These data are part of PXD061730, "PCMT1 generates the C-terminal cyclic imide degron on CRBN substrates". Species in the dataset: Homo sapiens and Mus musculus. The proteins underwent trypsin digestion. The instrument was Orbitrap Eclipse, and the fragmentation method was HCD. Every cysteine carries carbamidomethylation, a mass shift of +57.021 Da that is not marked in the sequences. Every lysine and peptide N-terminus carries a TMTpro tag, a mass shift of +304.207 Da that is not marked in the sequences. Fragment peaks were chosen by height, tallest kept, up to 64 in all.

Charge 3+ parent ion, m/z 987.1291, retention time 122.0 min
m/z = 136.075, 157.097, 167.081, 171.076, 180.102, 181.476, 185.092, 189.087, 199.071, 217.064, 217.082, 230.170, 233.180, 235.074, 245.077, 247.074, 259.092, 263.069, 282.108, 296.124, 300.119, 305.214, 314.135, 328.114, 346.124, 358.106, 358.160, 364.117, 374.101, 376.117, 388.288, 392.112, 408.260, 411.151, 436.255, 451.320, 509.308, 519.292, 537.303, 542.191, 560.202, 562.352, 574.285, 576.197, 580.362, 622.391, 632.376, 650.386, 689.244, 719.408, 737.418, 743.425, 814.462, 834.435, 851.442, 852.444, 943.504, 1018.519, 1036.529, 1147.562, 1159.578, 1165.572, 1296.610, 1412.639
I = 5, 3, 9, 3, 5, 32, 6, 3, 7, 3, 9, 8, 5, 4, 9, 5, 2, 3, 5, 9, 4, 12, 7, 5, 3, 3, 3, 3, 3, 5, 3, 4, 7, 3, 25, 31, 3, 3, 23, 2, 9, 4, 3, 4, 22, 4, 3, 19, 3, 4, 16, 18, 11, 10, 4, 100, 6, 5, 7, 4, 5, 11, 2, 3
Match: MTLSDPSEMDELM[Oxidation]SEEAYEK
Confidence: 95%
Close rivals: MTLSDPSEM[Oxidation]DELMSEEAYEK, 5%
The doubt is over which residue is modified.
PTMs: oxidation on M13
Elemental formula: C112[13C]14H201N23[15N]4O47S3
Calculated mass: 2958.3681 Da
Matched intensity: 85%
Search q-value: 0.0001
Taxon: Mus musculus
Neutral mass: 2958.365 Da
Residues whose order the peaks leave open: P6-S7, D10-M13, S14-E15
Peak identities (best match): imm(Y) = 136.075, PS-CO internal = 157.097, PS-H2O internal = 167.081, PS internal = 185.092, SE-CO internal = 189.087, SE-H2O internal = 199.071, M[Oxidation]S-H2O internal = 217.064, SE internal = 217.082, M[Oxidation]S internal = 235.074, DE internal = 245.077, MD internal = 247.074, EE internal = 259.092, SDP-H2O internal = 282.108, PSE-H2O internal = 296.124, SDP internal = 300.119, cleaved tag = 305.214, PSE internal = 314.135, SEE-H2O internal = 328.114, SEE internal = 346.124, EMD-H2O internal = 358.106, DEL internal = 358.160, M[Oxidation]SE internal = 364.117, EMD internal = 376.117, a1 = 408.260, b1 = 436.255, y1 = 451.320, a2 = 509.308, b2-H2O = 519.292, b2 = 537.303, PSEMD internal = 560.202, y2-H2O = 562.352, y2 = 580.362, a3 = 622.391, b3-H2O = 632.376, b3 = 650.386, PSEMDE internal = 689.244, b4-H2O = 719.408, b4 = 737.418, y3 = 743.425, y4 = 814.462, b5-H2O = 834.435, b5 = 852.444, y5 = 943.504, b7-H2O = 1018.519, b7 = 1036.529, b8-H2O = 1147.562, y7 = 1159.578, b8 = 1165.572, b9 = 1296.610